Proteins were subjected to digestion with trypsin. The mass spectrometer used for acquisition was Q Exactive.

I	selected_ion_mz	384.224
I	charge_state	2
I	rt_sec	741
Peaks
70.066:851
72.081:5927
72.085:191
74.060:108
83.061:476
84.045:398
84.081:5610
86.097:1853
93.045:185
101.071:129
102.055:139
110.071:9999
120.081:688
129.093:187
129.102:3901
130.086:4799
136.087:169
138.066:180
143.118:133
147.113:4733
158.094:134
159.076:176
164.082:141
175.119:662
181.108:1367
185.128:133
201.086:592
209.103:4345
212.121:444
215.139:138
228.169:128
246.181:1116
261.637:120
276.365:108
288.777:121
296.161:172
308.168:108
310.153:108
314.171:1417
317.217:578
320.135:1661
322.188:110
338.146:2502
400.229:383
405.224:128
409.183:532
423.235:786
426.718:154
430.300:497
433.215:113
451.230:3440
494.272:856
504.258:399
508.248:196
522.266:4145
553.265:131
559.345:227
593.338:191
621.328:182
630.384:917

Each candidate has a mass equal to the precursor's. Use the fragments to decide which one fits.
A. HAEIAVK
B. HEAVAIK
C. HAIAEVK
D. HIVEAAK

A = HAEIAVK. A count of matched b and y ions gives 11 for A, 6 for B, 9 for C and 3 for D.

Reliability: 99%
Interpreted peaks:
72.08  V immonium
84.05  E-H2O immonium
84.08  K-NH3 immonium
86.10  L/I immonium
102.06  E immonium
110.07  H immonium
129.10  y(1)-H2O
130.09  y(1)-NH3
147.11  y(1)
181.11  a(2)
185.13  internal IA
201.09  internal AE
209.10  b(2)
228.17  y(2)-H2O
246.18  y(2)
261.64  b(5)^2+
296.16  internal AEI-H2O
310.15  a(3)
314.17  internal AEI
317.22  y(3)
320.14  b(3)-H2O
338.15  b(3)
423.24  a(4)
430.30  y(4)
433.22  b(4)-H2O
451.23  b(4)
494.27  a(5)
504.26  b(5)-H2O
522.27  b(5)
559.35  y(5)
630.38  y(6)